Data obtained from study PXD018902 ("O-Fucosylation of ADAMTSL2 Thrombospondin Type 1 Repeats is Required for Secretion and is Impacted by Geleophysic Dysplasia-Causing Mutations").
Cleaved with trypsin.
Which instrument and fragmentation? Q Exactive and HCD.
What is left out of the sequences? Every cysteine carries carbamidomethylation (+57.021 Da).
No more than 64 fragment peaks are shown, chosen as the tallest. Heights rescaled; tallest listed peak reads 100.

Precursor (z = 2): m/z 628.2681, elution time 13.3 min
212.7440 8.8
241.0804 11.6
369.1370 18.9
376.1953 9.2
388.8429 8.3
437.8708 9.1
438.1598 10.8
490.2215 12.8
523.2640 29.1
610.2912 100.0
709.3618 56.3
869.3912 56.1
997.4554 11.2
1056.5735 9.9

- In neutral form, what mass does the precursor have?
  1254.522 Da, found by subtracting 1.00728 from the m/z and multiplying the difference by 2.

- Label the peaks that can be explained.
  376.1953 y_3, 523.2640 y_4, 610.2912 y_5, 709.3618 y_6, 869.3912 y_7, 997.4554 y_8, 490.2215 y_8-H2O 2+, 241.0804 b_2-H2O, 369.1370 b_3-H2O

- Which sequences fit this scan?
  EEQCVSFNSR, 99%

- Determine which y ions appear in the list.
  y3, y4, y5, y6, y7 and y8.